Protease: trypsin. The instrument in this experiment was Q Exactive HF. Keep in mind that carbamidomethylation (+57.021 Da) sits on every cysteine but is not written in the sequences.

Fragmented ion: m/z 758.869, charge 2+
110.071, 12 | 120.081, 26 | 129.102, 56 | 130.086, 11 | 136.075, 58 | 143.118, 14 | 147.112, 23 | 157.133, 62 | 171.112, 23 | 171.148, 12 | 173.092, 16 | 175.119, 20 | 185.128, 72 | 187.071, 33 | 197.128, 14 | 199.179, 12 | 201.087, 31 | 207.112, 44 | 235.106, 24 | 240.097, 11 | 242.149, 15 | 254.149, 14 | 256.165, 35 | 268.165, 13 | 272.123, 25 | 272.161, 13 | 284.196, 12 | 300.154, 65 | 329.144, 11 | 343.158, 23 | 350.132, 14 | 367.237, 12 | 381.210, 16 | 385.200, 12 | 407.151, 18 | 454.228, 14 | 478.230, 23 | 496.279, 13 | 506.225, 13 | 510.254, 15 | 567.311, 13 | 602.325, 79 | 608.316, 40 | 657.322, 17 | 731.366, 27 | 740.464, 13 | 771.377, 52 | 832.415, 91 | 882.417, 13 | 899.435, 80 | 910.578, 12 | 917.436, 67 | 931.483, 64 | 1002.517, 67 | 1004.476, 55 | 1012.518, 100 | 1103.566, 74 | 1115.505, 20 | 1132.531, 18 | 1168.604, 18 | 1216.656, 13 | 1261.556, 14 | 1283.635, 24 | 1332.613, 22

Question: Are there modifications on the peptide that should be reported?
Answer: No, there is none to report.

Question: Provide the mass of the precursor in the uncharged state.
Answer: 1515.723 Da, calculated as (m/z − 1.00728) × 2.

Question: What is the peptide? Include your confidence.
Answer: ALAEQSPYFESFK
Conf.: 0.99

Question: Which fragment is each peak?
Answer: imm F at 120.081 | y1-H2O at 129.102 | y1-NH3 at 130.086 | imm Y at 136.075 | y1 at 147.112 | a2 at 157.133 | b2 at 185.128 | b3 at 256.165 | internal-AEQ at 329.144 | y3 at 381.210 | y4 at 510.254 | y5 at 657.322 | y7-H2O at 899.435 | y7 at 917.436 | y8 at 1004.476 | y9-NH3 at 1115.505 | y9 at 1132.531 | y11 at 1332.613
Probable co-eluting peptide: EGLLTAVTEPATTGR (2+), giving y1 at 175.119 | b2 at 187.071 | b3 at 300.154 | y6 at 602.325 | y7 at 731.366 | y8 at 832.415 | y9 at 931.483 | y10 at 1002.517 | y11 at 1103.566 | y12 at 1216.656